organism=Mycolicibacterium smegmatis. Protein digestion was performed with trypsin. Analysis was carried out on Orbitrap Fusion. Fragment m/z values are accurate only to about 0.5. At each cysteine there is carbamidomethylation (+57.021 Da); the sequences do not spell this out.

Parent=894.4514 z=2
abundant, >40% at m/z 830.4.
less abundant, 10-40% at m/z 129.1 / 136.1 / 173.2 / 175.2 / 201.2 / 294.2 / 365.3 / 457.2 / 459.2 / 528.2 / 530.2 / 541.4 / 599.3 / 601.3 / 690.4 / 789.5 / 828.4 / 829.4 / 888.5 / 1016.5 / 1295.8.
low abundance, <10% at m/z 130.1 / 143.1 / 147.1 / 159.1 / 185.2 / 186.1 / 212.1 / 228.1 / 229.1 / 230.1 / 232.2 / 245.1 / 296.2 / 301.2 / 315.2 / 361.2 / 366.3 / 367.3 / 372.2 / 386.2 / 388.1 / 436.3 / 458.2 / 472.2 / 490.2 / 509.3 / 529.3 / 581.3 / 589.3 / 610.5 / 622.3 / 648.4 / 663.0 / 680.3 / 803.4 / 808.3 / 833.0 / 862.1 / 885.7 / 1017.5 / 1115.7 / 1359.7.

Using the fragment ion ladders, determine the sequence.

In neutral form, the 2+ precursor at m/z 894.4514 has a mass of 1786.888 Da.

y fragments, read from the C-terminus, starting with one water and one proton (19.018):
y1 175.2: +156.2 = R
y2 232.2: +57.0 = G
y3 361.2: +129.0 = E
y4 490.2: +129.0 = E
y5 589.3: +99.1 = V
y6 690.4: +101.1 = T
y7 789.5: +99.1 = V
y8 888.5: +99.0 = V
y9 1016.5: +128.0 = K/Q
y10 1115.7: +99.2 = V
y12 1359.7: +244.0 = a mass that would fit D + E, or F + P, or L/I + M, or M(+15.99) + P
Remainder from the last y ion to MH+: 428.2 = an open gap

From a start of one proton (1.007), the b ions read from the N-terminal end:
b2 201.2: +200.2 = a mass that would fit A + E, or L/I + S, or T + V
b3 315.2: +114.0 = N

Given the precursor mass, the b ion at 315.2 and the y ion at 1359.7 break bonds that are 114.0 apart: N

Together the steps give {200.2}NN{244.0}V(K/Q)VVTVEEGR, with each open stretch written as its mass.

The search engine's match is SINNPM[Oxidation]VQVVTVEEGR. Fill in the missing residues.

- SI: calculated 200.116, observed 200.2
- PM[Oxidation]: calculated 244.088, observed 244.0
The peptide's calculated mass is 1786.888 Da.

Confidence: 99%
Fragment matches:
- 789.5: y7+
- 175.2: y1+
- 1016.5: y9+
- 690.4: y6+
- 201.2: b2+
- 173.2: a2+
- 888.5: y8+
- 1115.7: y10+
- 680.3: y12++
- 509.3: b5-NH3+
- 490.2: y4+
- 232.2: y2+
- 1359.7: y12+
- 885.7: prec-H2O++
- 315.2: b3+
- 1017.5: y9+ 13C
- 472.2: y4-H2O+
- 361.2: y3+
- 589.3: y5+